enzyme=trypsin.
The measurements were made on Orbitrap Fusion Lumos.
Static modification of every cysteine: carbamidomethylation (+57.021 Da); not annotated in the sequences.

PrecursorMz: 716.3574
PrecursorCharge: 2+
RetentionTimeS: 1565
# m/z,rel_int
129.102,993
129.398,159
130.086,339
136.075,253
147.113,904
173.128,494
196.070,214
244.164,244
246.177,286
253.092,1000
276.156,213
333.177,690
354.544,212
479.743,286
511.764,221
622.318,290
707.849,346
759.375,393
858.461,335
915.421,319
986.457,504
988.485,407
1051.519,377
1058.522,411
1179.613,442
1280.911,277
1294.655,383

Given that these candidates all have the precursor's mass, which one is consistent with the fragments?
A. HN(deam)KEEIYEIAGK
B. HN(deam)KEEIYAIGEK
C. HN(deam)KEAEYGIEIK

Choice B, HN(deam)KEEIYAIGEK.

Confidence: 98%
Peak annotations: [(147.113, "y_1"), (276.156, "y_2"), (333.177, "y_3"), (1051.519, "y_9"), (1179.613, "y_10"), (1294.655, "y_11"), (253.092, "b_2"), (915.421, "b_7"), (986.457, "b_8"), (129.102, "y_1-H2O"), (130.086, "y_1-NH3"), (707.849, "precursor-NH3^2"), (136.075, "immonium Y")]